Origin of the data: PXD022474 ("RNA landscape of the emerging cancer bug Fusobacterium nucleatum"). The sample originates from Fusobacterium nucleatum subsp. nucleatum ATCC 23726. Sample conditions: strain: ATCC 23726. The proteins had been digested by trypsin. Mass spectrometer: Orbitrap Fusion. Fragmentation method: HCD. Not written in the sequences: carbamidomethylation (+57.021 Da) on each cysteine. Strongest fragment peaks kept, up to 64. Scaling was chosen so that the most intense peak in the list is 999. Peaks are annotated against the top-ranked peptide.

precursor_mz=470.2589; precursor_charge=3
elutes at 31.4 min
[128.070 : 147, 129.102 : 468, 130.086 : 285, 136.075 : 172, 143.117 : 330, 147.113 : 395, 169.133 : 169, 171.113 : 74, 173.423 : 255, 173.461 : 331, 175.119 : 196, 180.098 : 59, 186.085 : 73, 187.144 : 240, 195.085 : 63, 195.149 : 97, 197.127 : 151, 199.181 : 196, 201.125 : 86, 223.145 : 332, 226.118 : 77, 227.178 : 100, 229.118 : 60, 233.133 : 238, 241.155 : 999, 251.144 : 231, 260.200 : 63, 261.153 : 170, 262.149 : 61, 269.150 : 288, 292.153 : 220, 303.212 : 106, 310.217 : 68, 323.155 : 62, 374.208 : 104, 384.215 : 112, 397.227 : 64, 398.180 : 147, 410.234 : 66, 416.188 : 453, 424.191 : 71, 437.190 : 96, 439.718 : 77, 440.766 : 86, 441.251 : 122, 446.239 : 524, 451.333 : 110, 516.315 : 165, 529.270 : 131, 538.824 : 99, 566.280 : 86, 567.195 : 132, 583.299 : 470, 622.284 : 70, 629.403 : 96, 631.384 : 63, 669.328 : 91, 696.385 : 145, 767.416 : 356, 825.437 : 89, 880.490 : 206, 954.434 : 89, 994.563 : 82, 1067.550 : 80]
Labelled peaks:
147.113,y1 +K
261.153,y2 +N
446.239,y4 +GQ
583.299,y5 +H
292.153,y5++
696.385,y6 +L
767.416,y7 +A
384.215,y7++
880.490,y8 +L
269.150,b2 +(+26.02)-EL
416.188,b3 +M(+15.99)
529.270,b4 +L
129.102,y1-H2O
130.086,y1-NH3
251.144,b2-H2O
398.180,b3-H2O
128.070,a1
241.155,a2
199.181,internal-LL-CO
227.178,internal-LL
437.190,internal-HGQN
Likeliest peptide: (+26.02)-ELM(+15.99)LLALHGQNK
Confidence: probable, 90%
Precursor mass error: +0.3 ppm | Matched intensity: 54% | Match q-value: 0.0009 | Protein match: DegT/DnrJ/EryC1/StrS aminotransferase family protein (HMPREF0397_1958, D5RFH3) | Location: 232-243 | Species: Fusobacterium nucleatum | Neutral mass: 1407.755 Da | Stretches of unproven order: E1-L2, G9-Q10